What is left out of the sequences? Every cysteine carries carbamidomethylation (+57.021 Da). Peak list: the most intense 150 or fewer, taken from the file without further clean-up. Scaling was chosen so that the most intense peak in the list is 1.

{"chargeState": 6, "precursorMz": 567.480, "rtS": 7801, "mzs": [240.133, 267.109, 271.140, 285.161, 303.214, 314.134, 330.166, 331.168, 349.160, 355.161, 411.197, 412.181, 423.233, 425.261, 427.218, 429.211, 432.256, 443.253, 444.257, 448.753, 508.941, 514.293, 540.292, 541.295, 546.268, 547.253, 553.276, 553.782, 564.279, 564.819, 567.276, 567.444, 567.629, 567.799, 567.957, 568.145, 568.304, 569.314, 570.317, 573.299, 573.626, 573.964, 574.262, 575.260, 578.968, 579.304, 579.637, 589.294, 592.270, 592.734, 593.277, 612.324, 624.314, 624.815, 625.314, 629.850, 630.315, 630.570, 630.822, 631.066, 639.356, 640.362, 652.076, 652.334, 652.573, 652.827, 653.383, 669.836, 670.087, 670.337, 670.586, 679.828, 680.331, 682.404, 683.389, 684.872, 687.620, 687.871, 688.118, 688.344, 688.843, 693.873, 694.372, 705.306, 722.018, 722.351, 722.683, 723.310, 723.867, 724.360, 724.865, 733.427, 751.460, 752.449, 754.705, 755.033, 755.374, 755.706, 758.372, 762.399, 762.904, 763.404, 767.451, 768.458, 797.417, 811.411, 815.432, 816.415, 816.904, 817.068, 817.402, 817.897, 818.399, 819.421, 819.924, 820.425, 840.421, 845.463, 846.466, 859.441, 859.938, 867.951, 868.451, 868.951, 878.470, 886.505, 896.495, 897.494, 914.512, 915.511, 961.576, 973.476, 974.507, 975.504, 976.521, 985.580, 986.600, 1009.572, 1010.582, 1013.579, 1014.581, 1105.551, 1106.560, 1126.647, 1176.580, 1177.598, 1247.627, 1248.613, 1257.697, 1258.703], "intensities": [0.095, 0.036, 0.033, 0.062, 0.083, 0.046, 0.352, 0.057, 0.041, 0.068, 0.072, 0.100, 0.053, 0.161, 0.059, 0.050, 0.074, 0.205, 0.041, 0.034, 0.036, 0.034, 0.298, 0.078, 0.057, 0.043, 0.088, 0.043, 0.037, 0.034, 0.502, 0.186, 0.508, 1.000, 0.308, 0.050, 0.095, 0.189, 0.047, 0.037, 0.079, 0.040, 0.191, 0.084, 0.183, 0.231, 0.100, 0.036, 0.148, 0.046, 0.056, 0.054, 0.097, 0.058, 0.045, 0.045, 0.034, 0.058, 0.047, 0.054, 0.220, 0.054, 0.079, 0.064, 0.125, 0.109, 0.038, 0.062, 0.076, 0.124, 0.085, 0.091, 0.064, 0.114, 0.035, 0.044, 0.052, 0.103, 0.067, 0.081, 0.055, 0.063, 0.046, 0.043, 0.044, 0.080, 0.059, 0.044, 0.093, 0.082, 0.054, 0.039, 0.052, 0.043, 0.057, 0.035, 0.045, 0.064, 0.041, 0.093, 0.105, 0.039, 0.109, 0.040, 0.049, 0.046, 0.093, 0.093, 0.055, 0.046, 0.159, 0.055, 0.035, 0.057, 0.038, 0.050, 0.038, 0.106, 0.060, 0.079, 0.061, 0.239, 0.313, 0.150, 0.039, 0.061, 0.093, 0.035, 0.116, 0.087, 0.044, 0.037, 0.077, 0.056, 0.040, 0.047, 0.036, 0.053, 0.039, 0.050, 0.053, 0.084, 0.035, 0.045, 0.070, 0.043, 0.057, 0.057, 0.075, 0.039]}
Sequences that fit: {"SEILPLVIRPPTSYVPNHETFLEKVDIHR": "near certain, 99%"}
Modifications: none
Elemental formula: C156H247N41O44
Matched intensity: 27%
Bond coverage: 14 of 28
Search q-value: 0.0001
Precursor neutral mass: 3398.836 Da
Residues whose order the peaks leave open: S1-I3, P5-L6, I8-V15, T20-F21, V25-D26, I27-R29
Interpreted peaks:
425.261: y3
639.356: y5
767.451: y6
896.495: y7
448.753: y7(2+)
1009.572: y8
1257.697: y10
693.873: y11(2+)
762.399: y12(2+)
819.421: y13(2+)
867.951: y14(2+)
578.968: y14(3+)
330.166: b3
443.253: b4
653.383: b6
752.449: b7
684.872: y11-H2O(2+)
859.441: y14-NH3(2+)
349.160: int(PNH)
331.168: b3+i
444.257: b4+i
579.304: y14(3+)+i
579.637: y14(3+)+2i
640.362: y5+i
694.372: y11(2+)+i
762.904: y12(2+)+i
763.404: y12(2+)+2i
768.458: y6+i
819.924: y13(2+)+i
820.425: y13(2+)+2i
859.938: y14-NH3(2+)+i
868.451: y14(2+)+i
868.951: y14(2+)+2i
897.494: y7+i
1010.582: y8+i
1258.703: y10+i

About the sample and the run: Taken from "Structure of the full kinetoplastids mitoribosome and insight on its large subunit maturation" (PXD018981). The study's record names Leishmania tarentolae and Trypanosoma cruzi cruzi. The protease used was trypsin. MS used: Q Exactive.